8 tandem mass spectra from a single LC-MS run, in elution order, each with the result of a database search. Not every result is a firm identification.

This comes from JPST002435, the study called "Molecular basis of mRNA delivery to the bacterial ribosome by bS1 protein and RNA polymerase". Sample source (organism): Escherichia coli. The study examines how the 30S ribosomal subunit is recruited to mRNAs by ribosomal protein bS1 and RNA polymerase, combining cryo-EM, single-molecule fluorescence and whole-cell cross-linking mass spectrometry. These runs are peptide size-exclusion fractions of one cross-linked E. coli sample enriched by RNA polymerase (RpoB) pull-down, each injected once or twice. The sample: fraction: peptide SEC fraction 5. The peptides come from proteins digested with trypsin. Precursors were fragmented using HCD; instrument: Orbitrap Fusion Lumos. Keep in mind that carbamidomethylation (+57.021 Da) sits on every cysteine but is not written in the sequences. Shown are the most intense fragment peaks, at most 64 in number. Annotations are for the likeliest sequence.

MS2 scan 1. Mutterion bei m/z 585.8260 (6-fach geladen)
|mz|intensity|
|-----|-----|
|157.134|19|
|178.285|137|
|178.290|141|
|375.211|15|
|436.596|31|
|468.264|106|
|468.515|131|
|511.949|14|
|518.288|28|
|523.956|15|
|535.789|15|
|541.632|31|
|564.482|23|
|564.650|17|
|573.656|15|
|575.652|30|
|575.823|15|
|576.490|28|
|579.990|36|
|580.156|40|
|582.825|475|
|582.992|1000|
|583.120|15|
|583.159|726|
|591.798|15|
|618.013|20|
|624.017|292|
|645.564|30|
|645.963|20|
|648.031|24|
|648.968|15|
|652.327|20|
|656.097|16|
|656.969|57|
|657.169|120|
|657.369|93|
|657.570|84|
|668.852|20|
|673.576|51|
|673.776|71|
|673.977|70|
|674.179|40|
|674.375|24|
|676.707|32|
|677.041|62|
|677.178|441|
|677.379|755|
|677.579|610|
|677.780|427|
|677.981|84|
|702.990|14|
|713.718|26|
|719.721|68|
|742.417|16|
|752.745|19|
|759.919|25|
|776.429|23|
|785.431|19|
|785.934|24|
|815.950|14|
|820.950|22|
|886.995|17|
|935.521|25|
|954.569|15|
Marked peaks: no assignments
Sequence: unknown

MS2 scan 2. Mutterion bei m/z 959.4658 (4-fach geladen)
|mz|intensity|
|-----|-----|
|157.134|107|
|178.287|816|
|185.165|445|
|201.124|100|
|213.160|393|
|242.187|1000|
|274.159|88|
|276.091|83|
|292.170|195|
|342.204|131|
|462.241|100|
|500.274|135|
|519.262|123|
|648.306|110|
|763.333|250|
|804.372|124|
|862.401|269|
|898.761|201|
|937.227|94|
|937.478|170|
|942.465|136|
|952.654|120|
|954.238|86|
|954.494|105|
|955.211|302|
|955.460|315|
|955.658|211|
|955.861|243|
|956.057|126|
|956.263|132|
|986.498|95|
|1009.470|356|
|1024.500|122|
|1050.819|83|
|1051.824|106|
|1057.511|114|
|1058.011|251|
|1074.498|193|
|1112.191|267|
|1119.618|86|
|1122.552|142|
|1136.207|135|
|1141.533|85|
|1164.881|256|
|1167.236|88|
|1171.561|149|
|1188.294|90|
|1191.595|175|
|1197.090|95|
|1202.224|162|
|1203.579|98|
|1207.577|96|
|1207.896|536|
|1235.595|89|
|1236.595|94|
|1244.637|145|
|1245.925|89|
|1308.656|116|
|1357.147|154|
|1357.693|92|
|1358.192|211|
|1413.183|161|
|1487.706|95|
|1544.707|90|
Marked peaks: 1236.595 y10, 1009.470 b9, 1235.595 b21^2, 862.401 y6-H2O, 955.211 prec-NH3^4, 955.460 prec-NH3^4 isotope
Sequence: LFDEVGYQGWIGCEYKPRGLTEEGLGWFDAWR
Assignment confidence: 0.25

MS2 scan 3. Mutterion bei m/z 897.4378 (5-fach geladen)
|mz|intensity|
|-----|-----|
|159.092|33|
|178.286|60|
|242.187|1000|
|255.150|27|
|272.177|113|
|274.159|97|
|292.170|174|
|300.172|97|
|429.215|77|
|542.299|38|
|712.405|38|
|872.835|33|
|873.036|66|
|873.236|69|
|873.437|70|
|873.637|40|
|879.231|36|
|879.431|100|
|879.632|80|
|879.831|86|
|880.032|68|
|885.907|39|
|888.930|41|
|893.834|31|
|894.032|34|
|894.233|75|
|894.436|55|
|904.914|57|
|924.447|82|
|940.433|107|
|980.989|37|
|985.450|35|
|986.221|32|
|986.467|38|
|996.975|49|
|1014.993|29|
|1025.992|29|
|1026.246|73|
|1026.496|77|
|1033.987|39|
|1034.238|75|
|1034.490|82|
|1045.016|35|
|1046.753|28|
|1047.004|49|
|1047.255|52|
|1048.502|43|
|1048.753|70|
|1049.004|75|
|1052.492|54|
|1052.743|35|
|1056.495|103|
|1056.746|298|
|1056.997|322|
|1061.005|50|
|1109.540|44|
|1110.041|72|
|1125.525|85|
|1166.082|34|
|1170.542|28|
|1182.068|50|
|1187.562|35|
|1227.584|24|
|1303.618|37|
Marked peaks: 894.436 y8, 1061.005 b17^2, 1125.525 b18^2, 1182.068 b19^2, 873.437 b21^3, 924.447 y16-H2O^2, 893.834 prec-H2O^5, 894.032 prec-NH3^5, 894.233 prec-NH3^5 isotope
Sequence: MFDVLM(ox)YLFETYIHTEAELRVDQDKLEQDLTDAGFDR
Assignment confidence: 0.20
Other candidates: M(ox)FDVLMYLFETYIHTEAELRVDQDKLEQDLTDAGFDR (0.15); GMTDSNGTAIASLTGTLAGTHMITARLANSNVSDTQPM(ox)TFVADK (0.05)

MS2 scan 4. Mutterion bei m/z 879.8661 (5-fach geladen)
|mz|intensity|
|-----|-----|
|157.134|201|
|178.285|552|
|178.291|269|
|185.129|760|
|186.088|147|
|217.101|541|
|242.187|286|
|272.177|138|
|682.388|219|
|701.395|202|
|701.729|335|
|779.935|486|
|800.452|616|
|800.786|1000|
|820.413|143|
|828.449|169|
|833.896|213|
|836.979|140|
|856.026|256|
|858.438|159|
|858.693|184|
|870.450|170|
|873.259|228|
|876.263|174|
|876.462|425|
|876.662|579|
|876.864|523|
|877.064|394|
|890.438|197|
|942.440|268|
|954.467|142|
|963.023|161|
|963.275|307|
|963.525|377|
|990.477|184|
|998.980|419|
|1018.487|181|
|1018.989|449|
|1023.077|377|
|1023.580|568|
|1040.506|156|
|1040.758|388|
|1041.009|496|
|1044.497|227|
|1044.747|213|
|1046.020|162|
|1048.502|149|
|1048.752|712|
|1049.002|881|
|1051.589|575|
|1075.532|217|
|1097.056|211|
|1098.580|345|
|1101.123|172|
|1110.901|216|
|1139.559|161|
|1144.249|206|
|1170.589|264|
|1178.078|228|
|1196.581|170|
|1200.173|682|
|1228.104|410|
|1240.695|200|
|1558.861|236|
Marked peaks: 1098.580 y9, 1558.861 y13, 779.935 y13^2, 1023.077 y17^2, 682.388 y17^3, 1051.589 y18^2, 701.395 y18^3, 1101.123 y19^2, 1200.173 y21^2, 800.452 y21^3, 942.440 b18^2, 998.980 b19^2, 876.263 prec-H2O^5, 876.462 prec-NH3^5, 701.729 y18^3 isotope, 800.786 y21^3 isotope, 876.662 prec-NH3^5 isotope, 876.864 prec-NH3^5 2nd isotope, 877.064 prec-NH3^5 3rd isotope, 1023.580 y17^2 isotope
Sequence: EMASQQGETM(ox)SGPLHIGLIPTVGPYLLPHIIPMLHQTFPK
Assignment confidence: 0.40
Other candidates: EM(ox)ASQQGETMSGPLHIGLIPTVGPYLLPHIIPMLHQTFPK (0.20)

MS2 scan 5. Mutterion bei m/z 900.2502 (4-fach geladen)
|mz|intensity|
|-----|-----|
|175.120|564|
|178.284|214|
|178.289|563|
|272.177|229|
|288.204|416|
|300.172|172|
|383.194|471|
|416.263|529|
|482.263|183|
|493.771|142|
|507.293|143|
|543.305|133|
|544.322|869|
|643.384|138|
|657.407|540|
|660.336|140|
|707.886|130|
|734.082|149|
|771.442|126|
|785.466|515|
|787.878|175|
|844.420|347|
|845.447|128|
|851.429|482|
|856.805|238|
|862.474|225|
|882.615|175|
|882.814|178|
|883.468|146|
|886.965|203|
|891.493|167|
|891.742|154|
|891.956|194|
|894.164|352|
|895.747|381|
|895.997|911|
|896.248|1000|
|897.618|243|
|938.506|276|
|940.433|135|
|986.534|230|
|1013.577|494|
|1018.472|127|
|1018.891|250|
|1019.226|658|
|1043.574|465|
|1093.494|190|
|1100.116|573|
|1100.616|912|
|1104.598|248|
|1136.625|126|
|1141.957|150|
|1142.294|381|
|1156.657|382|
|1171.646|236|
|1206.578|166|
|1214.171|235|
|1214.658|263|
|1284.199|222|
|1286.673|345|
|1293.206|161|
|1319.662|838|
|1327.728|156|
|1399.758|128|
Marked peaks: 175.120 y1, 288.204 y2, 416.263 y3, 544.322 y4, 657.407 y5, 785.466 y6, 1013.577 y8, 507.293 y8^2, 1171.646 y10, 1286.673 y11, 1399.758 y12, 643.384 b6, 986.534 b9, 1327.728 b12, 938.506 b17^2, 1043.574 b19^2, 1100.116 b20^2, 1156.657 b21^2, 1214.171 b22^2, 1293.206 b24^2, 883.468 y7-NH3, 1284.199 b24-H2O^2, 895.747 prec-H2O^4, 895.997 prec-NH3^4, 896.248 prec-NH3^4 isotope, 1100.616 b20^2 isotope
Sequence: LPFTLATNQVEISPVHQPLLLDGTLDQLQQLR
Assignment confidence: 0.98

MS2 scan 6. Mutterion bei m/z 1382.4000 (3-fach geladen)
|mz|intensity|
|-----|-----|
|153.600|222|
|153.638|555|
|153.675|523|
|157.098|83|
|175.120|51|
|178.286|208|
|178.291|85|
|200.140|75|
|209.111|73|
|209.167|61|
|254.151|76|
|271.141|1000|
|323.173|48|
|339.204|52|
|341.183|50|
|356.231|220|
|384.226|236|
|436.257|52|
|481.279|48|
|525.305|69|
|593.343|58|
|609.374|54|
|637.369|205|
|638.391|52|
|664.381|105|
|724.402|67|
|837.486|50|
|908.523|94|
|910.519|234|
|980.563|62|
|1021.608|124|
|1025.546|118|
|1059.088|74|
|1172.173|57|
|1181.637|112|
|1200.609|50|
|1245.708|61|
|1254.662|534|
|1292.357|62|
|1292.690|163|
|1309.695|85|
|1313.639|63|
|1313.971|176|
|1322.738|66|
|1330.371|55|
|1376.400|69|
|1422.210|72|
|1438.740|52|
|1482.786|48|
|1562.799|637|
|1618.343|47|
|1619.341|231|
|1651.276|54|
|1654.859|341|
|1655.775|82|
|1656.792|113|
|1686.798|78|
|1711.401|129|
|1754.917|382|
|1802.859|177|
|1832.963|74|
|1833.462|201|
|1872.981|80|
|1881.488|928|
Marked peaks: 175.120 y1, 593.343 y5, 664.381 y6, 910.519 y8, 1025.546 y9, 1181.637 y11, 1309.695 y12, 1438.740 y13, 1802.859 y16, 1200.609 y21^2, 1422.210 y25^2, 1562.799 y28^2, 1619.341 y29^2, 1654.859 y30^2, 1711.401 y31^2, 1754.917 y32^2, 1832.963 y34^2, 1881.488 y35^2, 1292.357 y36^3, 1330.371 y37^3, 157.098 b2, 271.141 b3, 384.226 b4, 481.279 b5, 637.369 b7, 724.402 b8, 837.486 b9, 908.523 b10, 1021.608 b11, 1059.088 b21^2, 1172.173 b23^2, 1245.708 b24^2, 1482.786 b28^2, 1618.343 b31^2, 1872.981 y35-NH3^2, 356.231 a4, 609.374 a7, 1376.400 prec-H2O^3, 254.151 PGV internal, 341.183 PGVS internal, 525.305 PGVSIA internal, 1292.690 y36^3 isotope, 1833.462 y34^2 isotope
Sequence: GVNLPGVSIALPALAEKDKQDLIFGCEQGVDFVAASFIR
Assignment confidence: 0.99

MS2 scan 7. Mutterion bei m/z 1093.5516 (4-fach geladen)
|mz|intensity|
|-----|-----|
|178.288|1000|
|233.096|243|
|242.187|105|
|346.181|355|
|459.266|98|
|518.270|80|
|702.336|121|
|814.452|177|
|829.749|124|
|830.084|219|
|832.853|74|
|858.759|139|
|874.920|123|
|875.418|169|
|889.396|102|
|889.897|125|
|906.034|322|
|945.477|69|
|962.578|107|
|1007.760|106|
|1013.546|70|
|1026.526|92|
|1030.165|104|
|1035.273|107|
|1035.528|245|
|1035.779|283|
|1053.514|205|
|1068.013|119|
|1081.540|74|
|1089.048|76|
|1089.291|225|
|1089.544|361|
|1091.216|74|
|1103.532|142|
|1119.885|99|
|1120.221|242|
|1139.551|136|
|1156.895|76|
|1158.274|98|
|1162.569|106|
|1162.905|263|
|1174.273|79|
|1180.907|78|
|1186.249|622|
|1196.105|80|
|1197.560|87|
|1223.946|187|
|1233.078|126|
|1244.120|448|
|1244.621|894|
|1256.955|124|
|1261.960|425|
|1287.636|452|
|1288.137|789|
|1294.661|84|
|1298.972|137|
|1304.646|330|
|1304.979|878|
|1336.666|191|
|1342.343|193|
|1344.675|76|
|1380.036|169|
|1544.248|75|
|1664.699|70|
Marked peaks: no assignments
Sequence: not identified

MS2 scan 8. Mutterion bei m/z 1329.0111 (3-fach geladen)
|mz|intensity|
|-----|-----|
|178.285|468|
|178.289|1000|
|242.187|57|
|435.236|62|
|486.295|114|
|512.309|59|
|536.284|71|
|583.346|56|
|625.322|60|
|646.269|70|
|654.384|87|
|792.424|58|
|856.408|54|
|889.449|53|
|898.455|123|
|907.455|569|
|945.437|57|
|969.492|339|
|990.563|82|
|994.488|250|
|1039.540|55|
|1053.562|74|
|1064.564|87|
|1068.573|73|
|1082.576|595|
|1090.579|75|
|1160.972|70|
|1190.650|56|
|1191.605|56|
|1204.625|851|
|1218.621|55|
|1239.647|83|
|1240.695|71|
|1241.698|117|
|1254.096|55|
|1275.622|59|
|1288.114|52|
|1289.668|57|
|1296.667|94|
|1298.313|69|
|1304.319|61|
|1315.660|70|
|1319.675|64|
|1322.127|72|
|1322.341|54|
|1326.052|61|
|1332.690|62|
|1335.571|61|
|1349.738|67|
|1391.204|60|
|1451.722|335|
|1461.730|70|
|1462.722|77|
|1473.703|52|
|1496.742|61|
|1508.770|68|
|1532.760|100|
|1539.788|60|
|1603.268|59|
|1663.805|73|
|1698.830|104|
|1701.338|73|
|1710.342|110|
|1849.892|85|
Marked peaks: no assignments
Sequence: unidentified
Several fragments fit a peptide of similar m/z: GDLLLAADEALPAVQSASVDVVWMAEQPLSPGQSYDIK/3 at m/z 1328.68, with 512.309 b5, 583.346 b6, 625.322 y5, 654.384 b7, 898.455 b9, 907.455 y8, 969.492 b10, 994.488 y9, 1082.576 b11, 1204.625 y11, 1349.738 b14, 1461.730 y13, 1532.760 y14, 1663.805 y15